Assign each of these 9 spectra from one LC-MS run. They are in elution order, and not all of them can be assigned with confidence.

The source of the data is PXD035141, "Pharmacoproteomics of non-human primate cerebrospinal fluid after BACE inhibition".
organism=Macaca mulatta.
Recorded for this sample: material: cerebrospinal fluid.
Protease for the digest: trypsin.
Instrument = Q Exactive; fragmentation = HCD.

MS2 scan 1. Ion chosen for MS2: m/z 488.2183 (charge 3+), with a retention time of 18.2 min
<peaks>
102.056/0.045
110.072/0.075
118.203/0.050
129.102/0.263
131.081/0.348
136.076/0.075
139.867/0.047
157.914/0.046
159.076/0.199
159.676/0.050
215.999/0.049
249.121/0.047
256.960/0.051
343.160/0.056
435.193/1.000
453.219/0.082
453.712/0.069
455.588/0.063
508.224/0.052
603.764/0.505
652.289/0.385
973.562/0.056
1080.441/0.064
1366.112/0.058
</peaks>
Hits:
#1 SAPGEDEEC(cam)GRVR with an M+1 precursor - very likely
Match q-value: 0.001 | Protein match: Sortilin (SORT1, A0A1D5QVV8) | Location: 121-133 | Species: Macaca mulatta | Precursor neutral mass: 1461.633 Da (M+1 peak)
Identified fragments: 102.056 imm. E; 131.081 a2; 159.076 b2; 435.193 y11+++; 453.219 y7++; 603.764 y10++; 652.289 y11++

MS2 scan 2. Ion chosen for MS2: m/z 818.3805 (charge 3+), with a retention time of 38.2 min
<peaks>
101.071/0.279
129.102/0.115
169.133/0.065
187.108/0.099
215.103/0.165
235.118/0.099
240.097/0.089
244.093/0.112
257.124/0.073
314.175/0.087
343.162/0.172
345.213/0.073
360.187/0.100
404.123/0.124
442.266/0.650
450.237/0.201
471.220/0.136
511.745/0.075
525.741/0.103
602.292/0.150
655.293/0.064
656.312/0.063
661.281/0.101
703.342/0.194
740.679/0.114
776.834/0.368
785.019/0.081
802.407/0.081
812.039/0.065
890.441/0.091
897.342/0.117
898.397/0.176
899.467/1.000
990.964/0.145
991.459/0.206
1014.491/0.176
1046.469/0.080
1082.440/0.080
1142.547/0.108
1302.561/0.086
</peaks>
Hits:
#1 VDQQGKPHC(cam)VC(cam)QDPVTC(cam)PPTK with an M+2 precursor - near certain
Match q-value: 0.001 | Precursor neutral mass: 2452.120 Da (M+2 peak)
Identified fragments: 101.071 imm. Q; 129.102 y1-H2O; 187.108 a2; 215.103 b2; 235.118 int(PH); 244.093 int(DQ); 257.124 int(QQ); 343.162 b3; 345.213 y3; 404.123 int(C(cam)QD); 442.266 y4; 450.237 y8++; 471.220 b4; 525.741 b9++; 602.292 y5; 655.293 b11++; 703.342 y6; 776.834 b13++; 802.407 y7; 812.039 p-NH3+++; 890.441 b8; 898.397 y15++; 899.467 y8; 990.964 y17++; 991.459 y17++ M+1; 1014.491 y9; 1046.469 y18-NH3++; 1142.547 y10

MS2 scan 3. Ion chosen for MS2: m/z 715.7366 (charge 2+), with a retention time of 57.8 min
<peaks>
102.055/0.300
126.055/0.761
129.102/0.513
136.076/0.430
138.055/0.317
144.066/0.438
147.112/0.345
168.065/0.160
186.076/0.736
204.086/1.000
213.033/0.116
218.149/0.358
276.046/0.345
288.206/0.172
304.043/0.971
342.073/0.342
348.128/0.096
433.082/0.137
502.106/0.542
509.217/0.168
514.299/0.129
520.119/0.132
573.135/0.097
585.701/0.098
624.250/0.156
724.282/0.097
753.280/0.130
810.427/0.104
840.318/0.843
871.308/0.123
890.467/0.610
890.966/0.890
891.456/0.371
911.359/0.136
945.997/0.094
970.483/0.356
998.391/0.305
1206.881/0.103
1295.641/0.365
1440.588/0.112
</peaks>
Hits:
#1 C(pyrocam)C(cam)ESASEDC(cam)MAK - very likely
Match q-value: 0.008 | Protein match: Vitamin D-binding protein (GC, F6WR51) | Location: 281-292 | Species: Macaca mulatta | Precursor neutral mass: 1429.459 Da
Identified fragments: 102.055 imm. E; 129.102 y1-H2O; 147.112 y1; 218.149 y2; 276.046 a2; 304.043 b2; 433.082 b3; 502.106 b4-H2O; 509.217 y4; 520.119 b4; 573.135 b5-H2O; 624.250 y5; 753.280 y6; 840.318 y7; 911.359 y8; 998.391 y9

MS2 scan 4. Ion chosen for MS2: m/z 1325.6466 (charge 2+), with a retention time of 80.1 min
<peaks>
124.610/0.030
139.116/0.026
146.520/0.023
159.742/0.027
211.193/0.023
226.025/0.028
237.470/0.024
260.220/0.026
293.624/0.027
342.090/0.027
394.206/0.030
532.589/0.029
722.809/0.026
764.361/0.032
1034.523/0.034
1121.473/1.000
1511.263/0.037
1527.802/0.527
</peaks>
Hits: not identified
Precursor neutral mass: 2649.279 Da

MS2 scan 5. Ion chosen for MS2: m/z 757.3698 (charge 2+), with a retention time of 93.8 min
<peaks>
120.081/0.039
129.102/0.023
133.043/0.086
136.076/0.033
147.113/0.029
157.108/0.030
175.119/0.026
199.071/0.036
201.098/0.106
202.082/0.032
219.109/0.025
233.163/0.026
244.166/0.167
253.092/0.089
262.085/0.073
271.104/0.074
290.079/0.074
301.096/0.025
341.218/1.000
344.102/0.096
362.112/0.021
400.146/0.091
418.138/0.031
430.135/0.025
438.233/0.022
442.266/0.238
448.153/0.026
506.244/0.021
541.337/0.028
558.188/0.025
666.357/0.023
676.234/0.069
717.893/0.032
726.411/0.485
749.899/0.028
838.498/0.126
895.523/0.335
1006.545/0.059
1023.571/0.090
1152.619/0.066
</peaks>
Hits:
#1 (carb)-GTC(cam)EQGPSIVTPPK - very likely
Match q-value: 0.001 | Precursor neutral mass: 1512.725 Da
Identified fragments: 129.102 y1-H2O; 133.043 imm. C(cam); 147.113 y1; 202.082 b2; 244.166 y2; 262.085 int(TC(cam)); 290.079 int(C(cam)E); 341.218 y3; 344.102 b3-H2O; 362.112 b3; 418.138 int(C(cam)EQ); 442.266 y4; 541.337 y5; 676.234 b6; 838.498 y8; 895.523 y9; 1152.619 y11

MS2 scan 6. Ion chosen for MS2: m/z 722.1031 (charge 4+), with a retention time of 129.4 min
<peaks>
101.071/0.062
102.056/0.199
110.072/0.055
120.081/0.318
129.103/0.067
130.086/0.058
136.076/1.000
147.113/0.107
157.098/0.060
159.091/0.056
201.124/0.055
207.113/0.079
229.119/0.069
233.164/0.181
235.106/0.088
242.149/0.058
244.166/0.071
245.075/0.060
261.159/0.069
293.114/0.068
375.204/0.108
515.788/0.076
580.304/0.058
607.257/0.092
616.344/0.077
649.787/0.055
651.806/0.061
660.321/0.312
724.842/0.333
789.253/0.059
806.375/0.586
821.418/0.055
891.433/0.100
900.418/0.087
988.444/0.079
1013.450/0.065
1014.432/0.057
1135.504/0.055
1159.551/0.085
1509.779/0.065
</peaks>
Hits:
#1 IFNIQLEDEGIYEC(cam)EAENIRGKDK with an M+2 precursor - near certain
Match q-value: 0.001 | Protein match: Contactin-1 (CNTN1, G7N6Q4) | Location: 297-320 | Species: Macaca mulatta | Precursor neutral mass: 2884.383 Da (M+2 peak)
Identified fragments: 101.071 imm. Q; 102.056 imm. E; 120.081 imm. F; 129.103 y1-H2O; 130.086 y1-NH3; 136.076 imm. Y; 147.113 y1; 233.164 a2; 242.149 int(IQ); 245.075 int(ED); 261.159 b2; 293.114 int(YE); 375.204 b3; 515.788 y9++; 580.304 y10++; 616.344 b5; 651.806 y11-NH3++; 660.321 y11++; 724.842 y12++; 806.375 y13++; 891.433 y15++; 1013.450 y17++; 1159.551 b10

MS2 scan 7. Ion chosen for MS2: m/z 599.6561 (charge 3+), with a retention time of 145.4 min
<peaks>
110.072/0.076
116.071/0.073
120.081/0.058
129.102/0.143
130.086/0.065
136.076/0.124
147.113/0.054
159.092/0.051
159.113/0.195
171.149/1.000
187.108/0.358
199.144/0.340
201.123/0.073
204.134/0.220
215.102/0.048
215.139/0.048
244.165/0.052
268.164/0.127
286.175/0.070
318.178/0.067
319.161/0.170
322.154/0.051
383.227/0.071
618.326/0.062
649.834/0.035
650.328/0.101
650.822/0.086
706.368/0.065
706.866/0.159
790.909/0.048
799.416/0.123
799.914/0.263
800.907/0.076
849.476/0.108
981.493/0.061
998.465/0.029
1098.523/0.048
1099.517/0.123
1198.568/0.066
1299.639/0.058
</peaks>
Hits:
#1 VVSVLTVTHQDWLN(deam)GK - near certain
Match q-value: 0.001 | Precursor neutral mass: 1795.946 Da
Identified fragments: 110.072 imm. H; 129.102 y1-H2O; 130.086 y1-NH3; 147.113 y1; 159.092 imm. W; 171.149 a2; 187.108 y2-NH3; 199.144 b2; 201.123 int(TV); 204.134 y2; 215.139 int(LT); 268.164 b3-H2O; 286.175 b3; 319.161 y3; 618.326 y5; 650.328 y11++; 706.866 y12++; 790.909 y14-H2O++; 799.914 y14++; 998.465 y8; 1099.517 y9; 1198.568 y10; 1299.639 y11

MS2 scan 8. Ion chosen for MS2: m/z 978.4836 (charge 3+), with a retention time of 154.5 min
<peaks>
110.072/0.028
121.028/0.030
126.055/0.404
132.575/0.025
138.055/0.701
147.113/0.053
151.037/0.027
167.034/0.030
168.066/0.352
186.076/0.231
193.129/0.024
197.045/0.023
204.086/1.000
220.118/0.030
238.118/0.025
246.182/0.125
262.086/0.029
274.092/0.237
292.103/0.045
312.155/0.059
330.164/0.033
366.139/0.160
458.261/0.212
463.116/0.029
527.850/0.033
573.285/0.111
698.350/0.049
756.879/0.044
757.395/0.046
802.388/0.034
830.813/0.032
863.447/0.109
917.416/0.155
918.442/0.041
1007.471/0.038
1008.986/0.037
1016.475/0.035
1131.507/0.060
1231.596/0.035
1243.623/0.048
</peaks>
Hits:
#1 DTLMISRTPEVTC(cam)VVVDVSQEDPDVK with an M+1 precursor - very likely
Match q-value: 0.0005 | Protein match: IGHG1*03 (IGHG1, A0AA48P936) | Location: 134-159 | Species: Macaca mulatta | Precursor neutral mass: 2932.429 Da (M+1 peak)
Identified fragments: 147.113 y1; 246.182 y2; 312.155 b3-H2O; 330.164 b3; 458.261 y4; 573.285 y5; 802.388 b14++; 917.416 y8; 1016.475 y9; 1131.507 y10; 1243.623 b11

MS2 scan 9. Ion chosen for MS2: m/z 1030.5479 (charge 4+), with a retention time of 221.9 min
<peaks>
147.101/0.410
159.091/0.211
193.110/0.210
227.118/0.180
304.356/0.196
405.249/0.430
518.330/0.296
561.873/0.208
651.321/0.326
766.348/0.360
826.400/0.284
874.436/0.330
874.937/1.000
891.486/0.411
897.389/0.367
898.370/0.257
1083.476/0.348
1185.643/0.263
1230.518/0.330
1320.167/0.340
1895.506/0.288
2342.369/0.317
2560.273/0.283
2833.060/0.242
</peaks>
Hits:
#1 LEPITLQSGQSLVLPC(cam)RPPIGLPPPIIFWMDNSFQR with an M+2 precursor - long shot
#2 LEPITLQ(deam)SGQSLVLPC(cam)RPPIGLPPPIIFWMDNSFQR with an M+1 precursor - long shot
#3 LEPITLQSGQ(deam)SLVLPC(cam)RPPIGLPPPIIFWMDNSFQR with an M+1 precursor - long shot
A deamidated peptide is hard to tell from a heavier isotope of the unmodified one.
Precursor neutral mass: 4118.162 Da (M+2 peak)
Identified fragments (top candidate): 159.091 imm. W; 405.249 int(LPPP); 651.321 y5; 766.348 y6; 874.436 y14++; 874.937 y14++ M+1; 897.389 y7; 1083.476 y8